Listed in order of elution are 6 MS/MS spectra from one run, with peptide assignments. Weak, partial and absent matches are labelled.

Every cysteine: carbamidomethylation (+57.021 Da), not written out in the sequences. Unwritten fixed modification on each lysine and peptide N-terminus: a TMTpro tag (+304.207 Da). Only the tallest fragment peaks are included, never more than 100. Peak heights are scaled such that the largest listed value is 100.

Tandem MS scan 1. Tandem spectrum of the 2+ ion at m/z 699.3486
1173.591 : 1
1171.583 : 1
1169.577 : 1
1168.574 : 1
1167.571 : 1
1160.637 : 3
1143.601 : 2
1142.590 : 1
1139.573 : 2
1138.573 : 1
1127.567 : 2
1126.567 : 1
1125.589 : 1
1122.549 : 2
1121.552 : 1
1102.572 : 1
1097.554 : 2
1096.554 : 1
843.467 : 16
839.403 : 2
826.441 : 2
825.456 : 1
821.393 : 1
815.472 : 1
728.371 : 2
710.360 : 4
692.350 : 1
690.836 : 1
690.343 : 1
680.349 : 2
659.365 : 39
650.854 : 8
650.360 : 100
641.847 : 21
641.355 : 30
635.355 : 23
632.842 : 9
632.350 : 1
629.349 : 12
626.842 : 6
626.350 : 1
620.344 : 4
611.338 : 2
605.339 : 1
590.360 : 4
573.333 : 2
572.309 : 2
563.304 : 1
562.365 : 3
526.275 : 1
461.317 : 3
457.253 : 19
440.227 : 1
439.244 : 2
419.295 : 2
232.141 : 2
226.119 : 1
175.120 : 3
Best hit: REPSS(ph)PQGR
Confidence: near certain
Mods: phosphorylation on S5; Calculated monoisotopic mass: 1396.6785 Da; Protein: MAP kinase-activating death domain protein (Madd, Q80U28)
Assigned peaks: 175.120 y1, 232.141 y2, 457.253 y4, 461.317 b1, 590.360 b2, 439.244 y4-H2O, 440.227 y4-NH3, 526.275 y5-H3PO4, 710.360 y7-H3PO4, 839.403 y8-H3PO4, 573.333 b2-NH3, 843.467 b5-H3PO4, 563.304 b8-H3PO4²⁺, 562.365 a2, 650.360 prec-H3PO4²⁺, 690.343 prec-H2O²⁺, 690.836 prec-NH3²⁺, 226.119 internal PQ

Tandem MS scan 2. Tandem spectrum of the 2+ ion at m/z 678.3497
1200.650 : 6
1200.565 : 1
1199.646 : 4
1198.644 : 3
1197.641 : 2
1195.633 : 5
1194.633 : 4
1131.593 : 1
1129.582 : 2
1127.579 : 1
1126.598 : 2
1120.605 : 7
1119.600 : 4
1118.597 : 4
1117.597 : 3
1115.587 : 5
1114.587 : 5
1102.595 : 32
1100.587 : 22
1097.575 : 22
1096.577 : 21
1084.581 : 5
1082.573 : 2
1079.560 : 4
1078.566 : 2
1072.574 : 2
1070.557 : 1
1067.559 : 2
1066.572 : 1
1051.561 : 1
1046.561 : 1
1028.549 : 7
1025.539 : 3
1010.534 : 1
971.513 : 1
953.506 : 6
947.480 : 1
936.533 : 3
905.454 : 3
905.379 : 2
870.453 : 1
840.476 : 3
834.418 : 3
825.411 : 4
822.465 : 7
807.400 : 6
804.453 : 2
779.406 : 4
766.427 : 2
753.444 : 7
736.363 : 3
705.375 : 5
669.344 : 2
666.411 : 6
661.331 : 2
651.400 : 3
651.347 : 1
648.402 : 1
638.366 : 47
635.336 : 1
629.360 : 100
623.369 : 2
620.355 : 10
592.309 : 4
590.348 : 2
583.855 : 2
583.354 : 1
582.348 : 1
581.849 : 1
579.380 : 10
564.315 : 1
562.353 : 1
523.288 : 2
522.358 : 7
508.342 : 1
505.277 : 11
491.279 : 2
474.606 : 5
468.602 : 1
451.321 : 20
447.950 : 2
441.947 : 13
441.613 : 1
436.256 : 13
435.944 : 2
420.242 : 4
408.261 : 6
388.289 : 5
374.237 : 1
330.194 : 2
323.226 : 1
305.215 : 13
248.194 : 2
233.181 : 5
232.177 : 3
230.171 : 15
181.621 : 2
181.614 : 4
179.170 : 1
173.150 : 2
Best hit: MS(ph)SSGAK
Confidence: likely
Alternatives: MSS(ph)SGAK (long shot)
The fragments leave the site open.
Protein: 2',3'-cyclic-nucleotide 3'-phosphodiesterase (Cnp, P16330)
Assigned peaks (best match): 451.321 y1, 522.358 y2, 579.380 y3, 666.411 y4, 753.444 y5, 436.256 b1, 905.379 b6, 562.353 y3-NH3, 648.402 y4-H2O, 822.465 y6-H3PO4, 505.277 b2-H3PO4, 592.309 b3-H3PO4, 736.363 b5-H3PO4, 807.400 b6-H3PO4, 408.261 a1, 629.360 prec-H3PO4²⁺, 669.344 prec-H2O²⁺, 305.215 tag ion

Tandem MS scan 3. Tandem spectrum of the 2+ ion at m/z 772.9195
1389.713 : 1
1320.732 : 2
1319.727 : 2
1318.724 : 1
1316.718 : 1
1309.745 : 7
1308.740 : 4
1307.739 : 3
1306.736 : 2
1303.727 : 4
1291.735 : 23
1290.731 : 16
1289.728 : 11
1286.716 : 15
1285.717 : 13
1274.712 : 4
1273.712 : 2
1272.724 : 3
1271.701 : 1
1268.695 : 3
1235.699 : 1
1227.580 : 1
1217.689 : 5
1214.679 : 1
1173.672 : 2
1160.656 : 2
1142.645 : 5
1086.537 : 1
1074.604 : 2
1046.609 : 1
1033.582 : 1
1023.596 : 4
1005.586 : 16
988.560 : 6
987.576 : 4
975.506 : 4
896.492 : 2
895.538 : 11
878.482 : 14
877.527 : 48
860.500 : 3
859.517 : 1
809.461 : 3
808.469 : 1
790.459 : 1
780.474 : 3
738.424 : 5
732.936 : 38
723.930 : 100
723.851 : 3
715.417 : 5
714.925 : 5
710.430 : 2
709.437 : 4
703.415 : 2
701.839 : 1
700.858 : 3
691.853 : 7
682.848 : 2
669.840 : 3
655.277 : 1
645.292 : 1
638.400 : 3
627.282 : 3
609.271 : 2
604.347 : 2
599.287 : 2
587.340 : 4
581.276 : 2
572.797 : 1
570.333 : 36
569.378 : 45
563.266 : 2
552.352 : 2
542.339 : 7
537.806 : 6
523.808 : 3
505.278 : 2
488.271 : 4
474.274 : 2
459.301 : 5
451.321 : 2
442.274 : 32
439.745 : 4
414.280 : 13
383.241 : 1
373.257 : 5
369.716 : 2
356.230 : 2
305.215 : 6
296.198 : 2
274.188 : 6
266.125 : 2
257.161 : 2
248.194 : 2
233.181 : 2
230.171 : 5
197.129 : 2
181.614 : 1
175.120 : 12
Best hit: HQPAAS(ph)PVVVR
Confidence: near certain
Mods: phosphorylation on S6; Calculated monoisotopic mass: 1543.8197 Da; Protein: Myelin-associated oligodendrocyte basic protein (Mobp, Q9D2P8)
Assigned peaks: 175.120 y1, 274.188 y2, 373.257 y3, 569.378 y5, 975.506 y9, 442.274 b1, 570.333 b2, 738.424 b4, 809.461 b5, 257.161 y2-NH3, 356.230 y3-NH3, 552.352 y5-NH3, 638.400 y6-H3PO4, 709.437 y7-H3PO4, 780.474 y8-H3PO4, 877.527 y9-H3PO4, 1005.586 y10-H3PO4, 1086.537 y10-NH3, 878.482 b6-H3PO4, 439.745 b6-H3PO4²⁺, 488.271 b7-H3PO4²⁺, 1074.604 b8-H3PO4, 537.806 b8-H3PO4²⁺, 1173.672 b9-H3PO4, 587.340 b9-H3PO4²⁺, 414.280 a1, 542.339 a2, 710.430 a4, 723.930 prec-H3PO4²⁺, 197.129 internal PV, 296.198 internal PVV, 305.215 tag ion

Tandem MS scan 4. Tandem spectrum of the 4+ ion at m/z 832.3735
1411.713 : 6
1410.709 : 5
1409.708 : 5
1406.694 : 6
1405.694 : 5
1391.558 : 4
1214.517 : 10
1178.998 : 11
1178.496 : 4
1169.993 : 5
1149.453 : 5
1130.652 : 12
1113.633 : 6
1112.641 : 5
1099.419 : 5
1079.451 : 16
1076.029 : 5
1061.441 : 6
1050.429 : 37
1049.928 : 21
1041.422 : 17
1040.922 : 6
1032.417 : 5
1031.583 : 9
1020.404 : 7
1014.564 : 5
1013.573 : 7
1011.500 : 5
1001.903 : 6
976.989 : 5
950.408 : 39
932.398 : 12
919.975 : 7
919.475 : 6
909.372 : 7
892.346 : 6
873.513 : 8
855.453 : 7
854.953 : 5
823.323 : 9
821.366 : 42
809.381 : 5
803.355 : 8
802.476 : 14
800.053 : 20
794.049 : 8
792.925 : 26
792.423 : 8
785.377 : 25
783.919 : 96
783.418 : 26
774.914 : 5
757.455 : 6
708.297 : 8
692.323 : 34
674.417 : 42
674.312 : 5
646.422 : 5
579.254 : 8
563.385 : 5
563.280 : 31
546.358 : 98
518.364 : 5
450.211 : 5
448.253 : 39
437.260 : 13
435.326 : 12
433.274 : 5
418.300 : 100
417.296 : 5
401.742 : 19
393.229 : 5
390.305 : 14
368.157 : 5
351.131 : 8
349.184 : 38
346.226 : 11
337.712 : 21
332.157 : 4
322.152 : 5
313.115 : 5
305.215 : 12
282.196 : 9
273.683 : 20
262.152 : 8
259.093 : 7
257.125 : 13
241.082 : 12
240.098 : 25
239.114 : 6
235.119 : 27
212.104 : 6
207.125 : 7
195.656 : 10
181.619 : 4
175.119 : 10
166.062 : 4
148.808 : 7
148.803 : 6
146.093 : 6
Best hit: IQQQAGTVPHSQEEDS(ph)QEEEEDVSSR
Confidence: near certain
Mods: phosphorylation on S16; Calculated monoisotopic mass: 3325.4544 Da; Protein: Transmembrane protein 51 (Tmem51, Q99LG1)
Assigned peaks: 175.119 y1, 262.152 y2, 349.184 y3, 448.253 y4, 563.280 y5, 692.323 y6, 821.366 y7, 950.408 y8, 1079.451 y9, 418.300 b1, 546.358 b2, 674.417 b3, 802.476 b4, 873.513 b5, 1031.583 b7, 1130.652 b8, 854.953 b13²⁺, 919.475 b14²⁺, 976.989 b15²⁺, 332.157 y3-NH3, 674.312 y6-H2O, 803.355 y7-H2O, 932.398 y8-H2O, 1061.441 y9-H2O, 1391.558 y12-H3PO4, 1049.928 y18-H3PO4²⁺, 1178.496 y21-H3PO4²⁺, 1013.573 b7-H2O, 1014.564 b7-NH3, 1112.641 b8-H2O, 1113.633 b8-NH3, 1011.500 b16-H3PO4²⁺, 390.305 a1, 518.364 a2, 646.422 a3, 207.125 internal PH-CO, 235.119 internal PH, 241.082 internal EE-H2O, 257.125 internal QQ, 259.093 internal EE, 322.152 internal PHS, 450.211 internal PHSQ, 579.254 internal PHSQE, 708.297 internal PHSQEE, 305.215 tag ion, 855.453 b13²⁺ isotope, 919.975 b14²⁺ isotope, 1050.429 y18-H3PO4²⁺ isotope, 1178.998 y21-H3PO4²⁺ isotope

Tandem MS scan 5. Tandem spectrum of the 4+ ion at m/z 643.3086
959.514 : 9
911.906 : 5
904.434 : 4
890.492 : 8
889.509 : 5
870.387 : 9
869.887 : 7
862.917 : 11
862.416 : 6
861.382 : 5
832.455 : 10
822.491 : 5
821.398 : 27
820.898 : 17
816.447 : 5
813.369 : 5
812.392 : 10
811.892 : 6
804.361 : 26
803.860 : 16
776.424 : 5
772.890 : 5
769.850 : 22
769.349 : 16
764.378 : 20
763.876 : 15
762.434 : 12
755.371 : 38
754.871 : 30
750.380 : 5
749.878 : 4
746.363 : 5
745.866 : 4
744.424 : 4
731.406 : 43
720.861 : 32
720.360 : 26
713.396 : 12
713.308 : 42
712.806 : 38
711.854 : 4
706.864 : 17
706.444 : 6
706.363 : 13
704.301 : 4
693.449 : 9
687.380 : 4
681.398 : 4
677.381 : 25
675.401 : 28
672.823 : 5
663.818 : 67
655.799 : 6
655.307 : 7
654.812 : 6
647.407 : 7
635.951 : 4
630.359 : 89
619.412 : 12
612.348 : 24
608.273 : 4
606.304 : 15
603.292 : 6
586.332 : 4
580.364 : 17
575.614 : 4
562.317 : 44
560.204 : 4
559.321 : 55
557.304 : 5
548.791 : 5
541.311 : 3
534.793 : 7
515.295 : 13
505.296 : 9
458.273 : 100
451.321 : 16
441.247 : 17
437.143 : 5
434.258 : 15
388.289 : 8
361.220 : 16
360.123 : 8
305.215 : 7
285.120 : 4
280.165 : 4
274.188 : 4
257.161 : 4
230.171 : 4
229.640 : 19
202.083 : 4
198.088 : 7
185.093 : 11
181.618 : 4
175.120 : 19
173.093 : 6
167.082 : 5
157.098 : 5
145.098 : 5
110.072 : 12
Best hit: EAGLSQS(ph)HDDLSNTTATPSVR
Confidence: near certain
Mods: phosphorylation on S7; Calculated monoisotopic mass: 2569.1982 Da
Assigned peaks: 175.120 y1, 274.188 y2, 361.220 y3, 458.273 y4, 229.640 y4²⁺, 559.321 y5, 280.165 y5²⁺, 630.359 y6, 731.406 y7, 832.455 y8, 434.258 b1, 505.296 b2, 562.317 b3, 675.401 b4, 762.434 b5, 890.492 b6, 712.806 b10²⁺, 769.349 b11²⁺, 869.887 b13²⁺, 257.161 y2-NH3, 441.247 y4-NH3, 541.311 y5-H2O, 612.348 y6-H2O, 713.396 y7-H2O, 744.424 b5-H2O, 959.514 b7-H3PO4, 548.791 b8-H3PO4²⁺, 606.304 b9-H3PO4²⁺, 663.818 b10-H3PO4²⁺, 720.360 b11-H3PO4²⁺, 763.876 b12-H3PO4²⁺, 803.860 b12-H2O²⁺, 820.898 b13-H3PO4²⁺, 647.407 a4, 145.098 internal TA-CO, 157.098 internal PS-CO, 167.082 internal PS-H2O, 173.093 internal TA, 185.093 internal PS, 202.083 internal SN, 110.072 imm. H, 305.215 tag ion, 713.308 b10²⁺ isotope, 720.861 b11-H3PO4²⁺ isotope, 764.378 b12-H3PO4²⁺ isotope, 769.850 b11²⁺ isotope, 804.361 b12-H2O²⁺ isotope, 821.398 b13-H3PO4²⁺ isotope, 870.387 b13²⁺ isotope

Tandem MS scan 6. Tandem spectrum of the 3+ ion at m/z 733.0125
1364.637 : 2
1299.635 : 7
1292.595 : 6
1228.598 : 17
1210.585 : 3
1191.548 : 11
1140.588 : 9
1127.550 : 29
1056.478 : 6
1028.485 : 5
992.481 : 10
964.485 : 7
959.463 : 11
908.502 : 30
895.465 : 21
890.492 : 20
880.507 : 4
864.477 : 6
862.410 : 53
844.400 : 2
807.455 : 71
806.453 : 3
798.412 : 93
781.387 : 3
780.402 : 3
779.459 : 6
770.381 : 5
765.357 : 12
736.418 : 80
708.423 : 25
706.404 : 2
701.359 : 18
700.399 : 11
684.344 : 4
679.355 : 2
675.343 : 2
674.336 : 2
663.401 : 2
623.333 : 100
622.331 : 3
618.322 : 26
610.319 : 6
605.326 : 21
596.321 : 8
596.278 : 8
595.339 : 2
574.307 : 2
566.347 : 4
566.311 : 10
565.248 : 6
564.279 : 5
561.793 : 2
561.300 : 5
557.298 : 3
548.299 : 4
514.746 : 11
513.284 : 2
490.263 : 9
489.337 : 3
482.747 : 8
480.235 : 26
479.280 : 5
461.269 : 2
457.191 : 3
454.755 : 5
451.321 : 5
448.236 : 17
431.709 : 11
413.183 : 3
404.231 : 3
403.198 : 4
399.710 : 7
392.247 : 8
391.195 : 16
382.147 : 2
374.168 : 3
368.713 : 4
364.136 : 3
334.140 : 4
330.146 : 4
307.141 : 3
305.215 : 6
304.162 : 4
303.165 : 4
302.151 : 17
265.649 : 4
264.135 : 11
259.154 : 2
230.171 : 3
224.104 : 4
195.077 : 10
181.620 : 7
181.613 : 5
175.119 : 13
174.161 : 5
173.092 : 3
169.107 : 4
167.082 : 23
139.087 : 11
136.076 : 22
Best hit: SSSGLATYS(ph)PPM(ox)GAVSER
Confidence: near certain
Mods: phosphorylation on S9 and oxidation on M12; Calculated monoisotopic mass: 2196.0095 Da; Protein: Neurofibromin (Nf1, Q04690)
Assigned peaks: 175.119 y1, 304.162 y2, 391.195 y3, 490.263 y4, 561.300 y5, 618.322 y6, 765.357 y7, 862.410 y8, 431.709 y8²⁺, 959.463 y9, 480.235 y9²⁺, 392.247 b1, 479.280 b2, 566.311 b3, 623.333 b4, 736.418 b5, 807.455 b6, 908.502 b7, 374.168 y3-NH3, 701.359 y7-CH4SO, 798.412 y8-CH4SO, 844.400 y8-H2O, 399.710 y8-CH4SO²⁺, 895.465 y9-CH4SO, 448.236 y9-CH4SO²⁺, 1028.485 y10-H3PO4, 514.746 y10-H3PO4²⁺, 1191.548 y11-H3PO4, 596.278 y11-H3PO4²⁺, 1292.595 y12-H3PO4, 461.269 b2-H2O, 548.299 b3-H2O, 605.326 b4-H2O, 890.492 b7-H2O, 1140.588 b9-H3PO4, 595.339 a4, 708.423 a5, 779.459 a6, 880.507 a7, 173.092 internal AT, 136.076 imm. Y, 305.215 tag ion

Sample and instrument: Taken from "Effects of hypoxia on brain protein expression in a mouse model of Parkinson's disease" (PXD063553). Sample organism: Mus musculus. The study tests whether chronic continuous hypoxia (11% oxygen) prevents neurodegeneration in a mouse Parkinson's disease model made by intrastriatal injection of alpha-synuclein preformed fibrils, with alpha-synuclein monomer as the control. Substantia nigra proteomes and phosphoproteomes from four groups (monomer or fibril injection, each under normoxia or hypoxia) were quantified by TMTpro multiplexing. Sample details: strain: C57BL/6J; material: substantia nigra; extract: phosphopeptide enrichment (Fe-NTA); method: TMTpro multiplex, Orbitrap LC-MS/MS; mixed conditions: alpha-synuclein monomer or preformed fibril injection, normoxia (21% oxygen) or hypoxia (11% oxygen). The digesting enzyme was trypsin. Ion dissociation was performed by HCD.